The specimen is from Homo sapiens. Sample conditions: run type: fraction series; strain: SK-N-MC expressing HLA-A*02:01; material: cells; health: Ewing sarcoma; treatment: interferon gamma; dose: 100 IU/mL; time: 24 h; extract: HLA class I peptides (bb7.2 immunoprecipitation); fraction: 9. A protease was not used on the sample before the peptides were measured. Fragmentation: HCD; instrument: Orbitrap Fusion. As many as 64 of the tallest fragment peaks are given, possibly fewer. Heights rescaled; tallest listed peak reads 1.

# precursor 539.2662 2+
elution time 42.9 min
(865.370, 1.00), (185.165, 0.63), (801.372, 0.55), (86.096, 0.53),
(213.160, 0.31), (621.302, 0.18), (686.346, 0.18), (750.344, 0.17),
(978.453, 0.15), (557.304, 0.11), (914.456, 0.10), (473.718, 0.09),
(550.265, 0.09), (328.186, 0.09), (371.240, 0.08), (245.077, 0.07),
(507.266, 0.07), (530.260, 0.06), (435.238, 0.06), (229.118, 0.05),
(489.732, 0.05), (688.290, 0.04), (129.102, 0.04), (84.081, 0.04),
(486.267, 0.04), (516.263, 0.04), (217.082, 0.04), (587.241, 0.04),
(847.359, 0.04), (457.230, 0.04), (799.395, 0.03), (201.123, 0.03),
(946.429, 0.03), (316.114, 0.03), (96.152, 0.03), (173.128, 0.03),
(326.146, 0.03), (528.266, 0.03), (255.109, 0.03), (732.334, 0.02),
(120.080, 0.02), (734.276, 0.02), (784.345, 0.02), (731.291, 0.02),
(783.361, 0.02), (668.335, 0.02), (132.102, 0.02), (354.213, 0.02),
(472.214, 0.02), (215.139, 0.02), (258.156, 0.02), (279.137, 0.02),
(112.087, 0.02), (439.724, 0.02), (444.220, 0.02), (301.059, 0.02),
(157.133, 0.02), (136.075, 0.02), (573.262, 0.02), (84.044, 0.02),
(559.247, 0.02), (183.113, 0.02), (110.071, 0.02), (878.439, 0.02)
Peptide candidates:
  VLDEADRM[Oxidation]L [favoured]
  VLDEADRM[Oxidation]I [outside chance]
Neutral mass: 1076.518 Da
Assigned peaks under the best match: 84.044 is E-H2O immonium; 86.096 is L/I immonium; 112.087 is R-NH3 immonium; 132.102 is y1; 185.165 is a2; 201.123 is int. LD-CO; 213.160 is b2; 215.139 is y2-CH4SO; 217.082 is int. DE-CO; 229.118 is int. LD; 245.077 is int. DE; 279.137 is y2; 316.114 is int. DEA; 328.186 is b3; 371.240 is y3-CH4SO; 435.238 is y3; 457.230 is b4; 472.214 is int. EADR; 473.718 is b8^2; 486.267 is y4-CH4SO; 489.732 is y8^2; 507.266 is precursor-CH4SO^2; 528.266 is b5; 530.260 is precursor-H2O^2; 550.265 is y4; 557.304 is y5-CH4SO; 621.302 is y5; 686.346 is y6-CH4SO; 732.334 is y6-H2O; 750.344 is y6; 799.395 is b7; 801.372 is y7-CH4SO; 847.359 is y7-H2O; 865.370 is y7; 914.456 is y8-CH4SO; 946.429 is b8; 978.453 is y8